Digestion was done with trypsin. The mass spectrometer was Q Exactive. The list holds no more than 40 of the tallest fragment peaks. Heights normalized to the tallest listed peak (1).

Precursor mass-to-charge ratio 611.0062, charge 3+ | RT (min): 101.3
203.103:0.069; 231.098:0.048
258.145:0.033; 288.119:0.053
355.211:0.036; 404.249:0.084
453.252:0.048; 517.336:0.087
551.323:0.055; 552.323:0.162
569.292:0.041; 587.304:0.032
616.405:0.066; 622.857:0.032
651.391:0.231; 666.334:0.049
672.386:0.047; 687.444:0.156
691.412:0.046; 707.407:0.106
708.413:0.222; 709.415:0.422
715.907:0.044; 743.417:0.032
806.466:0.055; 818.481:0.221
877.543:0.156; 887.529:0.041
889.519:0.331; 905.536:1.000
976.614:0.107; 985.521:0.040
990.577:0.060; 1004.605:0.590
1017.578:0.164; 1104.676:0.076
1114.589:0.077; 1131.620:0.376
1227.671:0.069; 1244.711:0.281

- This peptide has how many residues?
  Residues: 17.

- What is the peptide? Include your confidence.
  - TEGLSVLNQAMAVIKEK (99%)

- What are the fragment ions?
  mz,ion
1131.620,y10
889.519,y8
1244.711,y11
818.481,y7
1017.578,y9
687.444,y6
517.336,y4
404.249,y3
1114.589,y10-17
203.103,a2
1227.671,y11-17
616.405,y5
288.119,b3
231.098,b2
672.386,y12(2+)
715.907,y13(2+)
569.292,b6-18
258.145,y2-18
622.857,y11(2+)
587.304,b6